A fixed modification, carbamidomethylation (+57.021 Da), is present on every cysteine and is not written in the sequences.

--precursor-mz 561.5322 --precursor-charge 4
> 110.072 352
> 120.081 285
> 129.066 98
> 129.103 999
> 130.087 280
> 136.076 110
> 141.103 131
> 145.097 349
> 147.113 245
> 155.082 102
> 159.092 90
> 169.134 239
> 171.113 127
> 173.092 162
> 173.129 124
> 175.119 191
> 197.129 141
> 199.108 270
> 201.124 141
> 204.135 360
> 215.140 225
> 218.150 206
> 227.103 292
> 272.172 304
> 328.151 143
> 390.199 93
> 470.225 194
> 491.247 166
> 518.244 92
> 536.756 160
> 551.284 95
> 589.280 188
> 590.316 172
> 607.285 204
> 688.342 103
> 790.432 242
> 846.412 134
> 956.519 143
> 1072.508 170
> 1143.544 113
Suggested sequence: LWM(ox)AAMQQDPVASSHKIDAK
Posterior probability: 0.90
Could also be: none
PTMs: oxidation on M3
Formula: C97H155N27O30S2
Share of listed intensity explained: 33%
Backbone bonds with an ion: 5 of 19
Measured neutral mass: 2242.100 Da
Fragment annotation: 147.113 (y1); 218.150 (y2); 956.519 (y9); 518.244 (b4); 589.280 (b5); 129.103 (y1-H2O); 130.087 (y1-NH3); 201.124 (y2-NH3); 110.072 (imm(H)); 159.092 (imm(W))
Probable co-eluting peptide: TPEIVAPESAHAAFDK (3+), giving 199.108 (b2); 328.151 (b3); 551.284 (y5); 688.342 (y6); 846.412 (y8); 1072.508 (y10); 1143.544 (y11)

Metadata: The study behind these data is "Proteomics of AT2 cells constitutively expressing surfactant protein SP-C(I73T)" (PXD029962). The sample under study is from Mus musculus. Sample conditions: strain: C57BL/6J; material: isolated lung alveolar type 2 cells; genotype: Sftpc I73T knock-in (I73T/CreERT). enzyme=trypsin. Spectra were recorded on Q Exactive HF using HCD fragmentation.